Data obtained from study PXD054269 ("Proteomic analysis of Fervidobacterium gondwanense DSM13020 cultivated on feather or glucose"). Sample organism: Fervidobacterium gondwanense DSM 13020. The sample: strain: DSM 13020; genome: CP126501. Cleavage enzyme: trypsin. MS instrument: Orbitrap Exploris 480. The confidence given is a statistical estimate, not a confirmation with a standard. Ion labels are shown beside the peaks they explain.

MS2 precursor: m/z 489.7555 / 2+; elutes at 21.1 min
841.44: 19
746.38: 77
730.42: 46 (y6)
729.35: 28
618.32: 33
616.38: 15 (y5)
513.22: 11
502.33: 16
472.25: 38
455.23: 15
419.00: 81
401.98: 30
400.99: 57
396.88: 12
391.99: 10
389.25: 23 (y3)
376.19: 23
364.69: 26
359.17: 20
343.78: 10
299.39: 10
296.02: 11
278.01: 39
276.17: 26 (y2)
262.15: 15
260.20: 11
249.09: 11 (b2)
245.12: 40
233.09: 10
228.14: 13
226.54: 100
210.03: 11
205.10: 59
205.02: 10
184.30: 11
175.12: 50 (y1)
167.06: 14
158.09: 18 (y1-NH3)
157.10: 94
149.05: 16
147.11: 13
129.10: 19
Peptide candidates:
  M(ox)TNNIITR [99%]
Chemical formula: C39H71N13O14S
Precursor error: +0.0 ppm
Explained intensity: 16%
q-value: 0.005